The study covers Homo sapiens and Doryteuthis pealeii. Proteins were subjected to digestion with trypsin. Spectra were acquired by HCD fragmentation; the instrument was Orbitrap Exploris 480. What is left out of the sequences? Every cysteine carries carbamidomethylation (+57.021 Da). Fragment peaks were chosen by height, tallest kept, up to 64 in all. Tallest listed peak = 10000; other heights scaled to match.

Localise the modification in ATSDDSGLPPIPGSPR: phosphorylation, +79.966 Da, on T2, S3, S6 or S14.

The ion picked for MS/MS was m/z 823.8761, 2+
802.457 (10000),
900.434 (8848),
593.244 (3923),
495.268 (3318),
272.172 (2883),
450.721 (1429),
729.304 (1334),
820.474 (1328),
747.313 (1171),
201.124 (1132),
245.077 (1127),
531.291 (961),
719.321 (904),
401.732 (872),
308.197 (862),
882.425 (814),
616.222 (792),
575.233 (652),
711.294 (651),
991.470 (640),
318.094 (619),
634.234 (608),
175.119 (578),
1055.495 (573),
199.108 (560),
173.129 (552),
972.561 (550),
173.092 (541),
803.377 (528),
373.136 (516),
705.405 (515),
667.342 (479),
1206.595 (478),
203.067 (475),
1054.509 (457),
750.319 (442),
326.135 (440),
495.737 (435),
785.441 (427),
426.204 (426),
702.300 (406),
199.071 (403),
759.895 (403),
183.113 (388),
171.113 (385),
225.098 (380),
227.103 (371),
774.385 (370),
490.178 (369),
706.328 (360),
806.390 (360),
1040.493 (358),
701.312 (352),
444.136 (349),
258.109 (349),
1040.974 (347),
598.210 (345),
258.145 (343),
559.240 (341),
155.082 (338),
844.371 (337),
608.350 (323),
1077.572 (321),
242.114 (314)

ATSDDSGLPPIPGS(ph)PR, modified at S14. Fits S14, not S6: y(8)²⁺ at 450.721, y(5) at 593.244 and y(8) at 900.434. It is S14, and not S3, that fits y(8)²⁺ at 450.721, y(5) at 593.244 and y(8) at 900.434. What is seen for y(8)²⁺ at 450.721, y(5) at 593.244 and y(8) at 900.434 fits S14 and does not fit T2.

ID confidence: confident
What each peak is:
y(1): 175.119
y(2): 272.172
y(5): 593.244
y(6): 706.328
y(7): 803.377
y(8): 900.434
y(8)²⁺: 450.721
b(2): 173.092
b(5): 490.178
b(7): 634.234
b(8): 747.313
b(9): 844.371
b(11): 1054.509
y(5)-H3PO4: 495.268
y(5)-H2O: 575.233
y(6)-H3PO4: 608.350
y(7)-H3PO4: 705.405
y(8)-H3PO4: 802.457
y(8)-H2O: 882.425
y(8)-H3PO4²⁺: 401.732
y(10)-H3PO4: 972.561
b(2)-H2O: 155.082
b(3)-H2O: 242.114
b(7)-H2O: 616.222
b(8)-H2O: 729.304
a(8): 719.321
int. GL: 171.113
int. SD: 203.067
int. SGL: 258.145
int. LPP: 308.197
int. SDD: 318.094